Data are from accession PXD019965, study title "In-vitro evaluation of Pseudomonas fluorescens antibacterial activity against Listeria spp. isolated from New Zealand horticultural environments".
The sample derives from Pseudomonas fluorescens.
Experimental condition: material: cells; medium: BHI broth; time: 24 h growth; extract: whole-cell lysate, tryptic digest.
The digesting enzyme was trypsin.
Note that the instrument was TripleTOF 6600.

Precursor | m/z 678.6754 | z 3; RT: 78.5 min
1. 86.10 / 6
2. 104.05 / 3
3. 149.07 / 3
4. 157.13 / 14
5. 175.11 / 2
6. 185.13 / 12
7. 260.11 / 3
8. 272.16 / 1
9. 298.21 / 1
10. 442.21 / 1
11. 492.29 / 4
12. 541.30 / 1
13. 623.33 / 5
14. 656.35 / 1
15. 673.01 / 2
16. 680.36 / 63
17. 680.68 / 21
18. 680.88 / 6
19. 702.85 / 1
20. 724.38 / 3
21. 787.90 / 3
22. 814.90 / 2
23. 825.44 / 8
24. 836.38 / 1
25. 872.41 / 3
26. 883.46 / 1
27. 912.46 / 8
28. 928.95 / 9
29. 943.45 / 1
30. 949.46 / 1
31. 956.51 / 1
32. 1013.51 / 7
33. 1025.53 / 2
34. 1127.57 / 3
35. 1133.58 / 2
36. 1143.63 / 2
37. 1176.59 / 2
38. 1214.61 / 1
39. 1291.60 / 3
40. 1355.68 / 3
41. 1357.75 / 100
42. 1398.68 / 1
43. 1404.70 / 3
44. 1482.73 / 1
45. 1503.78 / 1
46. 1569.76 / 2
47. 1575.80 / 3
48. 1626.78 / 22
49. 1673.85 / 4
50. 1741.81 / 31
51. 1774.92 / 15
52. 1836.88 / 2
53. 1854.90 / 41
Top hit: MQTVAVIDYGMGNLHSVAK
Confidence: good
Elemental formula: C88H144N24O27S2 | Theoretical neutral mass: 2033.0074 Da | Explained intensity: 13% | Cleavages seen: 10 of 18 | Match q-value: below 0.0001 | Protein: Imidazole glycerol phosphate synthase subunit HisH (hisH, Q3KJI8) | Species: Pseudomonas fluorescens | Stretches of unproven order: M1-Q2, M11-L14, H15-K19
Marked peaks:
1. 86.10 / 6 imm. L/I
2. 104.05 / 3 imm. M
3. 149.07 / 3 ?
4. 157.13 / 14 ?
5. 175.11 / 2 ?
6. 185.13 / 12 ?
7. 260.11 / 3 b2+
8. 272.16 / 1 ?
9. 298.21 / 1 ?
10. 442.21 / 1 b4-H2O+
11. 492.29 / 4 ?
12. 541.30 / 1 y5+
13. 623.33 / 5 ?
14. 656.35 / 1 ?
15. 673.01 / 2 p-NH3+++
16. 680.36 / 63 ?
17. 680.68 / 21 ?
18. 680.88 / 6 ?
19. 702.85 / 1 y13++
20. 724.38 / 3 ?
21. 787.90 / 3 y15++
22. 814.90 / 2 ?
23. 825.44 / 8 ?
24. 836.38 / 1 ?
25. 872.41 / 3 ?
26. 883.46 / 1 ?
27. 912.46 / 8 ?
28. 928.95 / 9 ?
29. 943.45 / 1 ?
30. 949.46 / 1 ?
31. 956.51 / 1 y9+
32. 1013.51 / 7 y10+
33. 1025.53 / 2 ?
34. 1127.57 / 3 ?
35. 1133.58 / 2 ?
36. 1143.63 / 2 ?
37. 1176.59 / 2 y11+
38. 1214.61 / 1 ?
39. 1291.60 / 3 y12+
40. 1355.68 / 3 ?
41. 1357.75 / 100 ?
42. 1398.68 / 1 ?
43. 1404.70 / 3 y13+
44. 1482.73 / 1 ?
45. 1503.78 / 1 y14+
46. 1569.76 / 2 ?
47. 1575.80 / 3 ?
48. 1626.78 / 22 ?
49. 1673.85 / 4 y16+
50. 1741.81 / 31 ?
51. 1774.92 / 15 y17+
52. 1836.88 / 2 ?
53. 1854.90 / 41 ?